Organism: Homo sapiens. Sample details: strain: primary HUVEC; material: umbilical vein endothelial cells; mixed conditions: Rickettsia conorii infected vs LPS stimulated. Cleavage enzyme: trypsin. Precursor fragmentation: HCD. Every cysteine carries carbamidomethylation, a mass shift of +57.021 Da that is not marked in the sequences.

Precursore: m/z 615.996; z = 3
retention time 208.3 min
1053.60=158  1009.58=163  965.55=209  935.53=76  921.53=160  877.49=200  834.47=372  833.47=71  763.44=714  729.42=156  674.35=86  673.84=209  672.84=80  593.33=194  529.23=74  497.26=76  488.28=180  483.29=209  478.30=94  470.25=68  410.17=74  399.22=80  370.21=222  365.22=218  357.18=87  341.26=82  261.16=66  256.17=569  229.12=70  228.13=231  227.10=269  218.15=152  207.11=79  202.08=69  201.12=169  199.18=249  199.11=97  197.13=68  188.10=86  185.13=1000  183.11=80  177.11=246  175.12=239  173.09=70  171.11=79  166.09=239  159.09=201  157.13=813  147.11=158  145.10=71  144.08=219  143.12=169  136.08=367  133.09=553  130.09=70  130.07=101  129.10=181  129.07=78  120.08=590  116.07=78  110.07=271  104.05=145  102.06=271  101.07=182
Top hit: LAALNPESNTAGLDIFAK at M+1 (prob. 0.85)
Mods: none
Elemental formula: C82H133N21O27
Intensity explained: 61%
Bonds covered: 10 of 17
Taxon: Homo sapiens
Residues the ladder does not order: L1-A2, L4-N5, P6-T10, G12-L13
Peaks accounted for:
mz,ion
147.11,y(1) +K
218.15,y(2) +A
365.22,y(3) +F
183.11,y(3)^2+
478.30,y(4) +I
593.33,y(5) +D
763.44,y(7) +GL
834.47,y(8) +A
185.13,b(2) +LA
256.17,b(3) +A
483.29,b(5) +LN
129.10,y(1)-18
130.09,y(1)-17
201.12,y(2)-17
672.84,y(13)-18^2+
157.13,a(2)
101.07,internal AG-28
129.07,internal AG
143.12,internal GL-28
145.10,internal TA-28
171.11,internal GL
173.09,internal TA
199.11,internal PE-28
202.08,internal SN
227.10,internal PE
228.13,internal LN
229.12,internal LD
261.16,internal IF
357.18,internal AGLD
370.21,internal AALN
399.22,internal GLDI
529.23,internal PESNT
102.06,imm. E
120.08,imm. F